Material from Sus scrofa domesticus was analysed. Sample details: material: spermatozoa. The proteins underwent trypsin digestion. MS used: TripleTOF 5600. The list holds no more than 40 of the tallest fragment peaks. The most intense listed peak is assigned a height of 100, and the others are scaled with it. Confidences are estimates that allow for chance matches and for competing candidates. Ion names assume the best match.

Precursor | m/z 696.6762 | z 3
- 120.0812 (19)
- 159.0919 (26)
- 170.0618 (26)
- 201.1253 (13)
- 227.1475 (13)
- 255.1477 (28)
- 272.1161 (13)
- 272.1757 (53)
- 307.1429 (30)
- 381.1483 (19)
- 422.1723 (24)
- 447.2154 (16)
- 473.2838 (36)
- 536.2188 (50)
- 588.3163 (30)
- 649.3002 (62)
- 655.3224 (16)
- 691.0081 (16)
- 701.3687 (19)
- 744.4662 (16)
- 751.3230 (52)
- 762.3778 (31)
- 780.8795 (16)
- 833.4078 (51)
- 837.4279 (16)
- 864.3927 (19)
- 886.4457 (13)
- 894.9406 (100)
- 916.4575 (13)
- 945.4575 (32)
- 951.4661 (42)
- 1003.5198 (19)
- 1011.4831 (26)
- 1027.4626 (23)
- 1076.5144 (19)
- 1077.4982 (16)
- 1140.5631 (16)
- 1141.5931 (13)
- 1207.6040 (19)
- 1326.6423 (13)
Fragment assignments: 307.14 (y2 +C(+57.02)K), 422.17 (y3 +D), 536.22 (y4 +N), 649.30 (y5 +L), 762.38 (y6 +L), 833.41 (y7 +A), 1003.52 (y9 +GL), 1207.60 (y11 +GF), 780.88 (y14++ +SEH), 837.43 (y15++ +L), 894.94 (y16++ +D), 951.47 (y17++ +I), 1326.64 (b12), 272.18 (a2), 691.01 (p-NH3+++), 120.08 (imm F), 159.09 (imm W)
Interpretation: WIDLSEHGFGLALLNDC(+57.02)K [near certain, 99%]
PTMs: carbamidomethylation on C17 | Molecular formula: C94H142N24O28S | Calculated monoisotopic mass: 2087.0146 Da | Backbone bonds with an ion: 12 of 17 | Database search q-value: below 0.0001 | Observed mass: 2087.007 Da